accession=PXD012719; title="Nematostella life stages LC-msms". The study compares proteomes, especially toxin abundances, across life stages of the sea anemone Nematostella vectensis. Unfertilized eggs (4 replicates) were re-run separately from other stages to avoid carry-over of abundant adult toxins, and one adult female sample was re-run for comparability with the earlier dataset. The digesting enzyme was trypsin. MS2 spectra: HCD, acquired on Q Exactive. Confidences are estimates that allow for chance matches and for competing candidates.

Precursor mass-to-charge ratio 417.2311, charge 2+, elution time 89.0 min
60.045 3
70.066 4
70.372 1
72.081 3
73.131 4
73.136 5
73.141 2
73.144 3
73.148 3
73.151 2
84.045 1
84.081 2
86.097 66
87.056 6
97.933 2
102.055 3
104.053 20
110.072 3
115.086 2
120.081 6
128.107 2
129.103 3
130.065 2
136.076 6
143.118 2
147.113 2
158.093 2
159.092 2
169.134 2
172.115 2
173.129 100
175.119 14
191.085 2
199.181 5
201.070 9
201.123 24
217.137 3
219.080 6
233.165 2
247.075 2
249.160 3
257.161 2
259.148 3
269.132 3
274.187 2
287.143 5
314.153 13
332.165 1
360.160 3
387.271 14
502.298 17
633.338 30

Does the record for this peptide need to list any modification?
No, nothing to report.

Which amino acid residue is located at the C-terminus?
The residue is arginine (R).

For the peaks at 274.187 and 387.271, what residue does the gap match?
The spacing comes out at 113.084. That corresponds to leucine or isoleucine (L/I), residue mass 113.084.

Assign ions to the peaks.
60.05: a1, 72.08: imm. V, 86.10: imm. L/I, 104.05: imm. M, 158.09: y1-NH3, 173.13: a2, 175.12: y1, 201.12: b2, 219.08: int. MD-CO, 247.08: int. MD, 257.16: y2-NH3, 274.19: y2, 314.15: b3-H2O, 332.17: b3, 360.16: int. LMD, 387.27: y3, 502.30: y4, 633.34: y5

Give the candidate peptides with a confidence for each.
SLMDLVR, very strong

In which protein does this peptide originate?
endopeptidase La (NEMVEDRAFT_v1g136650, A7SXE9), residues 34 to 40.